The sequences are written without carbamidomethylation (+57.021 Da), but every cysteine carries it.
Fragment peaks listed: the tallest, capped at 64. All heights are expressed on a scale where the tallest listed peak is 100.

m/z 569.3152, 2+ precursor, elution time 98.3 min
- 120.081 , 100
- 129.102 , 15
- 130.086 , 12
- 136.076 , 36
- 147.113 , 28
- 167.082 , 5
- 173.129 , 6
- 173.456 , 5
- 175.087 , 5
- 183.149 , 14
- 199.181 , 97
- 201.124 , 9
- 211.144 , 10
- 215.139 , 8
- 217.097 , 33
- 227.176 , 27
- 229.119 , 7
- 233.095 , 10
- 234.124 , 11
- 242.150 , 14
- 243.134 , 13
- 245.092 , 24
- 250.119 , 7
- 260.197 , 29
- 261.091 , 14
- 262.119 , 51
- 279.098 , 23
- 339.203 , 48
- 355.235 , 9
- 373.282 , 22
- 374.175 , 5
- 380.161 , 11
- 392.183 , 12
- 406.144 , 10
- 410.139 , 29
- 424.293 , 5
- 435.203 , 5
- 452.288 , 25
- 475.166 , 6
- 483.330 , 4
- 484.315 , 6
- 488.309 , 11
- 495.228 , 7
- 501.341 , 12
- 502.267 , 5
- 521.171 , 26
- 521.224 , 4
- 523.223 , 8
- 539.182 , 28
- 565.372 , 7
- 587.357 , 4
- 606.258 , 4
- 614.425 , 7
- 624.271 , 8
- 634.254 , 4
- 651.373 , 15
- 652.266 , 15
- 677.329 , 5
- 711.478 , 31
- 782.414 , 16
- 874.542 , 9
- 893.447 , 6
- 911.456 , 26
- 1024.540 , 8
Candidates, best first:
- LLEMYDIIK	50%
- ILEMYDIIK	50%
Mass alone cannot separate the I and L versions.
Measured neutral mass: 1136.616 Da
Peak annotations for the first candidate: {"y1": 147.11, "y2": 260.20, "y3": 373.28, "y4": 488.31, "y5": 651.37, "y6": 782.41, "y7": 911.46, "y8": 1024.54, "b2": 227.18, "y1-H2O": 129.10, "y1-NH3": 130.09, "y7-H2O": 893.45, "a2": 199.18, "internal LEM": 374.18, "internal YDI": 392.18, "internal MYD": 410.14, "internal MYDI": 523.22, "internal EMYD": 539.18, "imm(Y)": 136.08}
Probable co-eluting peptide: FNYPIQLLK, charge 2, m/z 568.33; its peaks: b2 262.12, y4 501.34, y5 614.43, y6 711.48, y7 874.54

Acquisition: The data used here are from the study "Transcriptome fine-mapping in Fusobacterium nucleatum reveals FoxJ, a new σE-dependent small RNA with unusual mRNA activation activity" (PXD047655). The specimen is from Fusobacterium nucleatum subsp. nucleatum ATCC 23726. The study maps transcript 5' and 3' ends in Fusobacterium nucleatum and characterises FoxJ, a sigma E-dependent small RNA. Proteomics compared cells overexpressing FoxJ from a plasmid with empty-plasmid controls, by analysis of an excised SDS gel band and by label-free total proteome analysis. Conditions of this sample: strain: ATCC 23726; material: cells; genome: NZ_CP028109.1. The digest was prepared with trypsin. Run on Orbitrap Fusion, fragmented with HCD.